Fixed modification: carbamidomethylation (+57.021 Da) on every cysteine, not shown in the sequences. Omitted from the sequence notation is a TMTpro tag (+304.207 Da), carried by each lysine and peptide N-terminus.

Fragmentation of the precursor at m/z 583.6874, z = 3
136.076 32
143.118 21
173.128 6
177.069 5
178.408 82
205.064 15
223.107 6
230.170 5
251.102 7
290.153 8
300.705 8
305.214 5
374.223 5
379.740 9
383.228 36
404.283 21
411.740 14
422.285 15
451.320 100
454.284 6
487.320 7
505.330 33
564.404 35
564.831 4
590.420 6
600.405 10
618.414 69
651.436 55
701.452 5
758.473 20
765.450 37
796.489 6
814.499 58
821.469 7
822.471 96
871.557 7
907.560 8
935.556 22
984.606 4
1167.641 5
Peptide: VTIM(+15.99)GIYSIK, 0.99
Calculated mass: 1748.0403 Da
Precursor mass error: +0.0 ppm
Matched intensity: 75%
Bonds covered: 9 of 9
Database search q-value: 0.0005
Stretches of unproven order: none
Ion assignments:
- y1, 451.320
- y2, 564.404
- y3, 651.436
- y4, 814.499
- y6, 984.606
- b1, 404.283
- b2, 505.330
- b3, 618.414
- b4, 765.450
- b5, 822.471
- b6, 935.556
- y4-H2O, 796.489
- b2-H2O, 487.320
- b3-H2O, 600.405
- b4-CH4SO, 701.452
- b5-CH4SO, 758.473
- b6-CH4SO, 871.557
- b8-H2O, 1167.641
- a3, 590.420
- a6, 907.560
- internal M(+15.99)G-CO, 177.069
- internal M(+15.99)G, 205.064
- internal YS-CO, 223.107
- internal YS, 251.102
- imm(Y), 136.076
- intact tag, 305.214

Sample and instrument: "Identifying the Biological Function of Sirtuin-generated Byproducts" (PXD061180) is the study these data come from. organism=Homo sapiens. Recorded for this sample: strain: HCT116; material: cell lysate; extract: soluble fraction after 48-58 °C heat gradient; multiplexed treatments: water control, O-acetyl-ADP-ribose, ADP-ribose, nicotinamide, NAD, AMP (1 mM each). The protease used was trypsin. Peptides were fragmented with HCD and the spectra were recorded on Orbitrap Fusion Lumos.